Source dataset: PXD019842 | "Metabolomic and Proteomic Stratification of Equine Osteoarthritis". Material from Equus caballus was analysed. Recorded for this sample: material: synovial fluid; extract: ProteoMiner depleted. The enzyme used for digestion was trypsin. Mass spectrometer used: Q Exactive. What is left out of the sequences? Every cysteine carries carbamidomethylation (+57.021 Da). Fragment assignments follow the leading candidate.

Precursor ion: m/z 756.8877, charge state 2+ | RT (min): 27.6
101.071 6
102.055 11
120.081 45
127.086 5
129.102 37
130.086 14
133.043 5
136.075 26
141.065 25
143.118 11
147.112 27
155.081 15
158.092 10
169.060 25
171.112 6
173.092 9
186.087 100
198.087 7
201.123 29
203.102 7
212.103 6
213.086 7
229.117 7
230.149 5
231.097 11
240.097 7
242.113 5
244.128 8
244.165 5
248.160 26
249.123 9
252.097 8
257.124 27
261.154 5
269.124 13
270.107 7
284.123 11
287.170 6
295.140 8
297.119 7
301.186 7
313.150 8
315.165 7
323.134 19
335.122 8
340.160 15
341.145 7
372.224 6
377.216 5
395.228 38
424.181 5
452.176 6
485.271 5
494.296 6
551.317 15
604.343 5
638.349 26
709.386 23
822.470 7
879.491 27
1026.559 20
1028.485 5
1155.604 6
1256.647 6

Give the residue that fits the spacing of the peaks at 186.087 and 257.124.
Measured gap 71.037 versus residue mass 71.037: a match to alanine (A).

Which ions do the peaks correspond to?
186.087 = b2+; 120.081 = imm. F; 395.228 = y3+; 129.102 = y1-H2O+; 147.112 = y1+; 879.491 = y9+; 257.124 = b3+; 638.349 = y6+; 248.160 = y2+; 169.060 = b2-NH3+; 709.386 = y7+; 1026.559 = y10+; 551.317 = y5+; 155.081 = int AT-H2O; 340.160 = b4-H2O+; 130.086 = y1-NH3+; 102.055 = imm. E; 231.097 = int TE; 143.118 = int GL-CO; 158.092 = a2+; 249.123 = int FT; 173.092 = int AT; 244.128 = int SGV; 341.145 = b4-NH3+; 315.165 = int ASGV; 203.102 = int TE-CO; 822.470 = y8+; 213.086 = int TE-H2O; 240.097 = b3-NH3+; 171.112 = int GL; 1155.604 = y11+; 1256.647 = y12+; 494.296 = y4+; 377.216 = y3-H2O+; 230.149 = y2-H2O+

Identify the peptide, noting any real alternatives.
ANATEFGLASGVFTK, 99%

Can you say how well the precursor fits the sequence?
The calculated m/z comes out at 756.8883, for an error of -0.8 ppm.

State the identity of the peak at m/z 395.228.
m/z: 395.228 | Ion: y3+ | Description: the last 3 residues (FTK), charge 1+

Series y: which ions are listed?
y1, y2, y3, y4, y5, y6, y7, y8, y9, y10, y11 and y12.